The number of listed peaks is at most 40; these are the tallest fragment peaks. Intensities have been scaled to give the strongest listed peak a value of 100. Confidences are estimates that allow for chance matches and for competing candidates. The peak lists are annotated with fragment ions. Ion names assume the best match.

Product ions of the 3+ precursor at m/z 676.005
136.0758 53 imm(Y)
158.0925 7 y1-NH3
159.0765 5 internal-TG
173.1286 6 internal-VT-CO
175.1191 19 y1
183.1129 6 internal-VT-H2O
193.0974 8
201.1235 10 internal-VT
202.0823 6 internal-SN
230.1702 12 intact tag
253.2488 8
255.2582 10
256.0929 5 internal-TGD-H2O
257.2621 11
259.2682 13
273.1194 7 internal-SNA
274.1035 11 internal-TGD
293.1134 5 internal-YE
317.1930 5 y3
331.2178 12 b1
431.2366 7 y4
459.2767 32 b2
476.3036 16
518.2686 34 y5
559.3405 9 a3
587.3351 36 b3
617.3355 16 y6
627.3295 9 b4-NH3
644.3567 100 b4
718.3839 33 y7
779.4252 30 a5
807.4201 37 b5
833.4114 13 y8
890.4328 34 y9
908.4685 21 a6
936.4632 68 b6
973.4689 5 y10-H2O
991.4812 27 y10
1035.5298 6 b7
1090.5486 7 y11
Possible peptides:
1. [TMT6plex]-TQQGYEVTGDTVSNAAR	0.99
Modified residues: a TMT 6/10/11-plex tag on the N-terminus | Monoisotopic mass: 2024.9966 Da | Explained intensity: 91% | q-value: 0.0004

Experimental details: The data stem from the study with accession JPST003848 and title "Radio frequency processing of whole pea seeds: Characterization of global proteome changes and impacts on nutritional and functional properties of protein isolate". Origin (species): Lathyrus oleraceus subsp. oleraceus. Conditions of this sample: material: seed protein isolate. The digesting enzyme was trypsin. Data were collected on Q Exactive.